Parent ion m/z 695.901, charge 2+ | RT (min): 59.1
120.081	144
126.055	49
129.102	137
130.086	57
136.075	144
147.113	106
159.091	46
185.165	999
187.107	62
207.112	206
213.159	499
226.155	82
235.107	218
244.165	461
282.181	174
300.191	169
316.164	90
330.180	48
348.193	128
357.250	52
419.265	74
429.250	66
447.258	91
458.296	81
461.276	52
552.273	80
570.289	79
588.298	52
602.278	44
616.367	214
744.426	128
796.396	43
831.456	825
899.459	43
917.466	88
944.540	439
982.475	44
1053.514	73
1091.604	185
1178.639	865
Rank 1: IVSFLSQGTTLPK - almost certain
Mods: none
Chemical formula: C64H107N15O19
Monoisotopic mass: 1389.7868 Da
Share of listed intensity explained: 88%
Source protein: Fumarylacetoacetase-like C-terminal domain-containing protein (SMACR_01852, A0A8S9A0D3)
Residues: 232-244
Organism: Sordaria macrospora
Order not fixed by the main ion series: I1-V2, G8-T9
Labelled peaks:
120.081  imm(F)
129.102  y1-18
130.086  y1-17
147.113  y1
185.165  a2
187.107  int VS
207.112  int SF-28
213.159  b2
226.155  y2-18
235.107  int SF
244.165  y2
282.181  b3-18
300.191  b3
330.180  int SFL-18
348.193  int SFL
357.250  y3
419.265  a4
429.250  b4-18
447.258  b4
458.296  y4
616.367  y6
744.426  y7
831.456  y8
944.540  y9
1091.604  y10
1178.639  y11

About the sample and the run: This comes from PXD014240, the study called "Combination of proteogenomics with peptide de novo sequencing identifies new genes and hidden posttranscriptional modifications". Taxon: Sordaria macrospora. Sample details: strain: R19027 (wild type); genotype: wild type; genome: PRJNA391581; material: mycelium; time: 7 days; medium: BMM liquid medium; method: trypsin digestion, pH 8. Peptides were produced with trypsin as the protease.